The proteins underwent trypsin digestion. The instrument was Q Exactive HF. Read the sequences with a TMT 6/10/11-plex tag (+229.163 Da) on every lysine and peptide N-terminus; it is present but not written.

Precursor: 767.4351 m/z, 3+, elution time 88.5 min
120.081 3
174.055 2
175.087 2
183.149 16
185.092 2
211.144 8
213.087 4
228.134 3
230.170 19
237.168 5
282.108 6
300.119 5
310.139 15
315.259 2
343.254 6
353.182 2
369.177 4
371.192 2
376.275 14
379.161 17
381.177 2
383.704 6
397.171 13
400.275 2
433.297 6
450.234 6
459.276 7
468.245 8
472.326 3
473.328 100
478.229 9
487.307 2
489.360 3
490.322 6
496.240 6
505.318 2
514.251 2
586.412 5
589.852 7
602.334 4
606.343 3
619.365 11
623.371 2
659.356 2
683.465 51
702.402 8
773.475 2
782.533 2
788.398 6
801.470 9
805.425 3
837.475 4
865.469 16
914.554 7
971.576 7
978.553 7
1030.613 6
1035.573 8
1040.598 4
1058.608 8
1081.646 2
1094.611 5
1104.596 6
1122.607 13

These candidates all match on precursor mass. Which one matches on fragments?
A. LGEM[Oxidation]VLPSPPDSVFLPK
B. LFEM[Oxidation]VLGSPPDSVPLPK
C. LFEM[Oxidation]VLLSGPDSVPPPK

Option: B; peptide: LFEM[Oxidation]VLGSPPDSVPLPK. In terms of matched b and y ions, the counts are 6 for A, 15 for B and 8 for C.

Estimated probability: 99%
Labelled peaks:
y1+: 376.275
y2+: 473.328
y2++: 237.168
y3+: 586.412
y4+: 683.465
y5+: 782.533
y8+: 1081.646
y9++: 589.852
b1+: 343.254
b2+: 490.322
b3+: 619.365
b5+: 865.469
b6+: 978.553
b7+: 1035.573
b8+: 1122.607
b4-CH4SO+: 702.402
b5-CH4SO+: 801.470
b6-CH4SO+: 914.554
b7-CH4SO+: 971.576
b8-CH4SO+: 1058.608
b8-H2O+: 1104.596
a1+: 315.259
a5+: 837.475
a8+: 1094.611
internal PL-CO: 183.149
internal SP: 185.092
internal PL: 211.144
internal PD: 213.087
internal PDS-H2O: 282.108
internal PDS: 300.119
internal PPD: 310.139
internal SPPD: 397.171
internal PPDSV: 496.240
immonium F: 120.081
tag ion: 230.170